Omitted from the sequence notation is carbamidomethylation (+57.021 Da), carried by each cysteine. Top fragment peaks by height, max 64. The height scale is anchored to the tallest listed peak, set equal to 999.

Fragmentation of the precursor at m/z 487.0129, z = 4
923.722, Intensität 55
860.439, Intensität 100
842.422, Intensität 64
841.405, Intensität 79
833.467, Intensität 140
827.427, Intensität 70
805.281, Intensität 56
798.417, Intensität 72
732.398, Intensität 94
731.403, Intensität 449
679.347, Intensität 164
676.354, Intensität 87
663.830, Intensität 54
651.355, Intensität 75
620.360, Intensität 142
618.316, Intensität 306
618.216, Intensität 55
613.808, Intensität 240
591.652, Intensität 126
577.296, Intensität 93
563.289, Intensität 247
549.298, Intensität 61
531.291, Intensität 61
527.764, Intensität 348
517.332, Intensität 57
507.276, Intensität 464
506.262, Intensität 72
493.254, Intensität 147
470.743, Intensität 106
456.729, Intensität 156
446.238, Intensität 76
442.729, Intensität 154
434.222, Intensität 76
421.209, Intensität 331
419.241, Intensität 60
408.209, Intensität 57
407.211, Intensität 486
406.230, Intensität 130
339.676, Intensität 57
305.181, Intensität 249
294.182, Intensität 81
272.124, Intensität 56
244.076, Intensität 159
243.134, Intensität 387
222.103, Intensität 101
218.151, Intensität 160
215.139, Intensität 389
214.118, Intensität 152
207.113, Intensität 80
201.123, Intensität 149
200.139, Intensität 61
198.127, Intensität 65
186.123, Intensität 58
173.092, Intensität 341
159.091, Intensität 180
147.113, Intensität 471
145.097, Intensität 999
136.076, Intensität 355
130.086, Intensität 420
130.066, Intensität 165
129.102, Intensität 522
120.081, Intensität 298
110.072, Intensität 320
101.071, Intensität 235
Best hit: TAYTRPWHVNVITTSAK, almost certain, 99%
Calculated mass: 1944.0217 Da
Explained intensity: 51%
Bonds covered: 9 of 16
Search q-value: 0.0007
Measured neutral mass: 1944.022 Da
Residues whose order the peaks leave open: T1-A2, Y3-V9
Interpreted peaks:
923.722, Intensität 55 "unknown"
860.439, Intensität 100 "unknown"
842.422, Intensität 64 "unknown"
841.405, Intensität 79 "unknown"
833.467, Intensität 140 "y8+"
827.427, Intensität 70 "unknown"
805.281, Intensität 56 "unknown"
798.417, Intensität 72 "unknown"
732.398, Intensität 94 "unknown"
731.403, Intensität 449 "unknown"
679.347, Intensität 164 "unknown"
676.354, Intensität 87 "unknown"
663.830, Intensität 54 "unknown"
651.355, Intensität 75 "unknown"
620.360, Intensität 142 "y6+"
618.316, Intensität 306 "unknown"
618.216, Intensität 55 "unknown"
613.808, Intensität 240 "b10++"
591.652, Intensität 126 "y15+++"
577.296, Intensität 93 "internal-RPWH"
563.289, Intensität 247 "unknown"
549.298, Intensität 61 "unknown"
531.291, Intensität 61 "unknown"
527.764, Intensität 348 "unknown"
517.332, Intensität 57 "unknown"
507.276, Intensität 464 "y5+"
506.262, Intensität 72 "unknown"
493.254, Intensität 147 "unknown"
470.743, Intensität 106 "unknown"
456.729, Intensität 156 "unknown"
446.238, Intensität 76 "unknown"
442.729, Intensität 154 "unknown"
434.222, Intensität 76 "unknown"
421.209, Intensität 331 "unknown"
419.241, Intensität 60 "unknown"
408.209, Intensität 57 "unknown"
407.211, Intensität 486 "unknown"
406.230, Intensität 130 "y4+"
339.676, Intensität 57 "unknown"
305.181, Intensität 249 "y3+"
294.182, Intensität 81 "unknown"
272.124, Intensität 56 "unknown"
244.076, Intensität 159 "unknown"
243.134, Intensität 387 "unknown"
222.103, Intensität 101 "unknown"
218.151, Intensität 160 "y2+"
215.139, Intensität 389 "internal-IT"
214.118, Intensität 152 "internal-VN"
207.113, Intensität 80 "unknown"
201.123, Intensität 149 "y2-NH3+"
200.139, Intensität 61 "y2-H2O+"
198.127, Intensität 65 "unknown"
186.123, Intensität 58 "internal-VN-CO"
173.092, Intensität 341 "b2+"
159.091, Intensität 180 "imm. W"
147.113, Intensität 471 "y1+"
145.097, Intensität 999 "a2+"
136.076, Intensität 355 "imm. Y"
130.086, Intensität 420 "y1-NH3+"
130.066, Intensität 165 "unknown"
129.102, Intensität 522 "y1-H2O+"
120.081, Intensität 298 "unknown"
110.072, Intensität 320 "imm. H"
101.071, Intensität 235 "unknown"

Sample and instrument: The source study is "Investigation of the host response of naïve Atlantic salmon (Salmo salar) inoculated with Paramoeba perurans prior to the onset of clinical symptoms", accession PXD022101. The sample was prepared from Salmo salar. Experimental condition: material: blood serum. The protease used was trypsin. The mass spectrometer used was Q Exactive, with HCD as the fragmentation method.